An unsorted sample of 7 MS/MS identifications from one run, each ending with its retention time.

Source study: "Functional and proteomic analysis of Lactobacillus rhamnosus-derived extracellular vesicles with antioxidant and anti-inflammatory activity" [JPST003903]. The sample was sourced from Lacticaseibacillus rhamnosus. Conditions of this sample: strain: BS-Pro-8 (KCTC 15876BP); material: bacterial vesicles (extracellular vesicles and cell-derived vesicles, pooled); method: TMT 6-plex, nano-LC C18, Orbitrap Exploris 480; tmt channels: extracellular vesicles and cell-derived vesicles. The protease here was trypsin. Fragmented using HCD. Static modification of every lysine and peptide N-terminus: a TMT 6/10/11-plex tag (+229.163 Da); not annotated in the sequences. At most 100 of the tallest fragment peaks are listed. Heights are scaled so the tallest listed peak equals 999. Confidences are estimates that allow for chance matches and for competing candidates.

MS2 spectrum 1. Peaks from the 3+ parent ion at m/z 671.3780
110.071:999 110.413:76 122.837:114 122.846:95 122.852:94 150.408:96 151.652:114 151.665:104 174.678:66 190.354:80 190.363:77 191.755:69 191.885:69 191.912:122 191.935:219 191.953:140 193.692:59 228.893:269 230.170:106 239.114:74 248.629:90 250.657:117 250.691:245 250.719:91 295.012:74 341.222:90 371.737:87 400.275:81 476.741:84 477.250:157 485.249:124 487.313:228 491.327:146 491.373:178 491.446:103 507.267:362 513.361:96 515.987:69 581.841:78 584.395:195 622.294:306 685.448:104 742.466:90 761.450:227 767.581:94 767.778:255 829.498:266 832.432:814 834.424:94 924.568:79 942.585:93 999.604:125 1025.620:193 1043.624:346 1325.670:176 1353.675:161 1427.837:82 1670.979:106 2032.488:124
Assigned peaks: [(110.071, "imm H"), (230.170, "tag ion"), (239.114, "int. TH"), (400.275, "b2"), (485.249, "y8(2+)"), (507.267, "y4"), (513.361, "b3"), (581.841, "b10-18(2+)"), (584.395, "b4"), (622.294, "y5"), (685.448, "b5"), (742.466, "b6"), (829.498, "b7"), (832.432, "y7"), (924.568, "b8-18"), (942.585, "b8"), (1025.620, "b9-18"), (1043.624, "b9")]
Peptide call: VALATGSLTHPIN(+0.98)GQFR (0.99)
Recorded at 107.0 min

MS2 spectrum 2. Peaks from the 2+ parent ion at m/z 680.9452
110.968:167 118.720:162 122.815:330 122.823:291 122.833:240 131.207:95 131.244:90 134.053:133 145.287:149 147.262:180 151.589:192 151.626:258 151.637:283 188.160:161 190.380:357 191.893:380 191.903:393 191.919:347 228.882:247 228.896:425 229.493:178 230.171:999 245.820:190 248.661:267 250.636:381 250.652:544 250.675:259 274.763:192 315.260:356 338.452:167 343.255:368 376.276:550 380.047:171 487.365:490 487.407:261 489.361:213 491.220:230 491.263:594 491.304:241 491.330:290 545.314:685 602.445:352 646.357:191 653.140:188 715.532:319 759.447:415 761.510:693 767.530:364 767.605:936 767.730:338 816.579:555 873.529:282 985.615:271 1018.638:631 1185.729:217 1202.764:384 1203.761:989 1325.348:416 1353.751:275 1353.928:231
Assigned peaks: [(230.171, "tag ion"), (315.260, "a1"), (343.255, "b1"), (376.276, "y1"), (489.361, "y2"), (545.314, "b3"), (602.445, "y3"), (646.357, "b4"), (715.532, "y4"), (759.447, "b5"), (816.579, "y5"), (985.615, "b7"), (1018.638, "y7")]
Peptide call: ISDTLLLK (0.99)
Recorded at 123.3 min

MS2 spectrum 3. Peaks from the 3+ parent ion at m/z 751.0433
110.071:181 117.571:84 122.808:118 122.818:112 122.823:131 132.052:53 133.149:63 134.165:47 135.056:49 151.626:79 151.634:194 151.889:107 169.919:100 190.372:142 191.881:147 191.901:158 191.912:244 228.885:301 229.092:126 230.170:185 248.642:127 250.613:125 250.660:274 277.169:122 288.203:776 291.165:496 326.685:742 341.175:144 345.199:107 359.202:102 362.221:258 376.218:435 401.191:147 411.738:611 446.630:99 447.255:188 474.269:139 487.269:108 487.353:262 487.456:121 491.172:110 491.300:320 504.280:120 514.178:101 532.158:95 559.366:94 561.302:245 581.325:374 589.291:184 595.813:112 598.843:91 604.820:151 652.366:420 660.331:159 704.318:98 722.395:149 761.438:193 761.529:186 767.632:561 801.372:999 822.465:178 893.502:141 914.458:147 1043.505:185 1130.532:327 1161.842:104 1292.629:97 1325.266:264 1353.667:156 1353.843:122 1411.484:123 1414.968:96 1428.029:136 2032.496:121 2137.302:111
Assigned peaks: [(110.071, "imm H"), (229.092, "int. NN"), (230.170, "tag ion"), (288.203, "y2"), (291.165, "b3(2+)"), (326.685, "b4(2+)"), (345.199, "b1"), (376.218, "b5(2+)"), (401.191, "y7(2+)"), (411.738, "b6(2+)"), (447.255, "b7(2+)"), (474.269, "y4"), (504.280, "b8(2+)"), (514.178, "int. PDDAD"), (561.302, "b9(2+)"), (581.325, "b3"), (589.291, "y5"), (595.813, "b10-18(2+)"), (604.820, "b10(2+)"), (652.366, "b4"), (660.331, "b11-18(2+)"), (704.318, "y6"), (801.372, "y7"), (822.465, "b6"), (893.502, "b7"), (914.458, "y8"), (1043.505, "y9"), (1130.532, "y10")]
Peptide call: DVHAVAANNSEIPDDADLR (0.99)
Recorded at 76.7 min

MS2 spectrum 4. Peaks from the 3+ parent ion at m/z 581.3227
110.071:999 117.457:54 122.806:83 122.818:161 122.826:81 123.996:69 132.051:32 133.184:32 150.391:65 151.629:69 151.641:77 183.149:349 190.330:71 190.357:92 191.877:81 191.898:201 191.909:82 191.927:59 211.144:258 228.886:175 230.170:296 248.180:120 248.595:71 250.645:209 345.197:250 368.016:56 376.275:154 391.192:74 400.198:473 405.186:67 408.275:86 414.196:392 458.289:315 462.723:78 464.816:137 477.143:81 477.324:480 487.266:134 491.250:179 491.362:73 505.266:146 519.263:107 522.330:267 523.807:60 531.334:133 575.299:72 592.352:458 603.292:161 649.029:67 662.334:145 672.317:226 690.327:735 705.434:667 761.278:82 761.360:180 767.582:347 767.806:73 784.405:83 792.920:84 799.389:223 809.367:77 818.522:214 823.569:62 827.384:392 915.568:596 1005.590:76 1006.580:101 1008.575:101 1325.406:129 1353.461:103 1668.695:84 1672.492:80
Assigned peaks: [(110.071, "imm H"), (183.149, "int. PL-28"), (211.144, "int. PL"), (230.170, "tag ion"), (345.197, "b1"), (376.275, "y1"), (405.186, "b6-18(2+)"), (414.196, "b6(2+)"), (458.289, "y6(2+)"), (462.723, "b7(2+)"), (477.324, "y2"), (519.263, "b8(2+)"), (575.299, "a4"), (592.352, "y3"), (603.292, "b4"), (662.334, "a5"), (672.317, "b5-18"), (690.327, "b5"), (705.434, "y4"), (799.389, "a6"), (809.367, "b6-18"), (818.522, "y5"), (827.384, "b6"), (915.568, "y6")]
Peptide call: N(+0.98)GSNSHPLLDTK (0.98)
Recorded at 59.7 min

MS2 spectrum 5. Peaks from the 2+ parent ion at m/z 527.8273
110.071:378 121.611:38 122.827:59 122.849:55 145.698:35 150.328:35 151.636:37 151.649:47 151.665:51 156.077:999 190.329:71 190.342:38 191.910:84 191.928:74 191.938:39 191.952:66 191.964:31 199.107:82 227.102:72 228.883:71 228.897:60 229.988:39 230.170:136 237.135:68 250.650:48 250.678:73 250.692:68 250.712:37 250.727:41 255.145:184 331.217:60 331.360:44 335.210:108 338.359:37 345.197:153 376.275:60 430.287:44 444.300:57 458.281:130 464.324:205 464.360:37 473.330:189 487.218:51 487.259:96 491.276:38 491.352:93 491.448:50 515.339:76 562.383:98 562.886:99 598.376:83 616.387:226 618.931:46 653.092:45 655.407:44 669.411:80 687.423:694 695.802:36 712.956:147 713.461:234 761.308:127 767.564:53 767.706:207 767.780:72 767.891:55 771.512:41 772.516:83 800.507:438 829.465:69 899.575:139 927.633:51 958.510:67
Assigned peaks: [(110.071, "imm H"), (156.077, "y1"), (230.170, "tag ion"), (237.135, "y2-18"), (255.145, "y2"), (331.217, "b1"), (444.300, "b2"), (515.339, "b3"), (598.376, "b4-18"), (616.387, "b4"), (669.411, "b5-18"), (687.423, "b5"), (772.516, "a6"), (800.507, "b6"), (899.575, "b7")]
Peptide call: TLATAIVH (0.99)
Recorded at 80.3 min

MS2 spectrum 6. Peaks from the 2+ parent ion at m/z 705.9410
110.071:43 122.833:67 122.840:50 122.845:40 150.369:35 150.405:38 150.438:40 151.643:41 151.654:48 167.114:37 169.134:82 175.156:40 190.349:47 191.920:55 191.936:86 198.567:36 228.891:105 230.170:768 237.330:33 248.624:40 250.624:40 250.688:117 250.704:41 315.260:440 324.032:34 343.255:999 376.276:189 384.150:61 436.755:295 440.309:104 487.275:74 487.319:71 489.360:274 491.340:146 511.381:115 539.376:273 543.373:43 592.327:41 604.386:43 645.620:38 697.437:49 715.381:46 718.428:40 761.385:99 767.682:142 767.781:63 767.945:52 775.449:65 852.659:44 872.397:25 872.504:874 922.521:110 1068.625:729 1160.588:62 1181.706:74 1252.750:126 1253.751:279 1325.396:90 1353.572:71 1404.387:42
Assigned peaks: [(230.170, "tag ion"), (315.260, "a1"), (343.255, "b1"), (376.276, "y1"), (384.150, "int. PGND"), (436.755, "y6(2+)"), (440.309, "b2"), (489.360, "y2"), (511.381, "a3"), (539.376, "b3"), (604.386, "y3"), (718.428, "y4"), (775.449, "y5"), (872.504, "y6"), (922.521, "b7"), (1068.625, "y8")]
Peptide call: LPVPGNDLK (0.99)
Recorded at 103.0 min

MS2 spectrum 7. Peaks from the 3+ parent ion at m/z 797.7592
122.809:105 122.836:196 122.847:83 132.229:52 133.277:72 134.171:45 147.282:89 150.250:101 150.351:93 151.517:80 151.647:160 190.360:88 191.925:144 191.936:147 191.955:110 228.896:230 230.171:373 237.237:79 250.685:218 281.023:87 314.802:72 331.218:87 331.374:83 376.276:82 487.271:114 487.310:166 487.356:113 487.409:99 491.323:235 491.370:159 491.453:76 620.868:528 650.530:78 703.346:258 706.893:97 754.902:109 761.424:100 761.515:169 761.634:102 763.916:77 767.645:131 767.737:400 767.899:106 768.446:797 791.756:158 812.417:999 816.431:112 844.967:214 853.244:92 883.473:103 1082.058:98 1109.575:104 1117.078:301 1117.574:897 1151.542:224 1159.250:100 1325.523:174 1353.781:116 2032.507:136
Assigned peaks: [(230.171, "tag ion"), (331.218, "b1"), (376.276, "y1"), (620.868, "y7(2+)"), (703.346, "b5"), (706.893, "y9(2+)"), (754.902, "b10(2+)"), (768.446, "y5"), (791.756, "p-18(3+)"), (812.417, "b11(2+)"), (816.431, "b6"), (844.967, "y11(2+)"), (883.473, "y6"), (1151.542, "b9")]
Peptide call: TAGEDIYGDKN(+0.98)FTSGK (0.99)
Recorded at 88.9 min